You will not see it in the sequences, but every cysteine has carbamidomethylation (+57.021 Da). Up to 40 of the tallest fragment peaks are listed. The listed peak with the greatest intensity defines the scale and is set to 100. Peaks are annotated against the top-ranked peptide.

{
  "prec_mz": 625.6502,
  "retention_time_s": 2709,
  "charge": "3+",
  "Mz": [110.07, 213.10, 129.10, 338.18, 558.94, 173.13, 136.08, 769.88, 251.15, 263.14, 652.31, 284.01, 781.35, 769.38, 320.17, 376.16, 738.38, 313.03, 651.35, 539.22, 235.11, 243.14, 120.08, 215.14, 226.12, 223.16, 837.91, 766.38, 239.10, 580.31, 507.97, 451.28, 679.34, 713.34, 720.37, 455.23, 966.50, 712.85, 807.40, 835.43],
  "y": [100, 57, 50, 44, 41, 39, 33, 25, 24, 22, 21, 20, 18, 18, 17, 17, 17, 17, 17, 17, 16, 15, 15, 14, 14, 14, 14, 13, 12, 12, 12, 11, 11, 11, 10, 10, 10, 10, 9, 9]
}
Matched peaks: 213.10 -> y2 +HG, 376.16 -> y3 +Y, 539.22 -> y4 +Y, 652.31 -> y5 +L, 781.35 -> y6 +E, 455.23 -> y7 2+ +K, 712.85 -> y12 2+, 769.38 -> y13 2+ +L, 837.91 -> y14 2+ +H, 558.94 -> y14 3+, 338.18 -> b3 +SLH, 580.31 -> b5 +LE, 651.35 -> b6 +A, 738.38 -> b7 +S, 966.50 -> b9 +LD, 320.17 -> b3-H2O, 720.37 -> b7-H2O, 173.13 -> a2, 215.14 -> int(LE-CO), 223.16 -> int(LH-CO), 243.14 -> int(LE), 251.15 -> int(LH), 110.07 -> immonium H, 136.08 -> immonium Y, 769.88 -> y13 2+ 13C
Suggested sequence: SLHLEASLDKELYYHG
Reliability: 99%
Modifications: none
Chemical formula: C85H127N21O27
Theoretical neutral mass: 1873.9210 Da
Protein: Beta-arrestin-2 (ARRB2, P32121)
Species: Homo sapiens
Residues the ladder does not order: S1-L2, L8-D9, H15-G16

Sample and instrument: Sampled organism(s): Homo sapiens. Note that fragmentation was by HCD.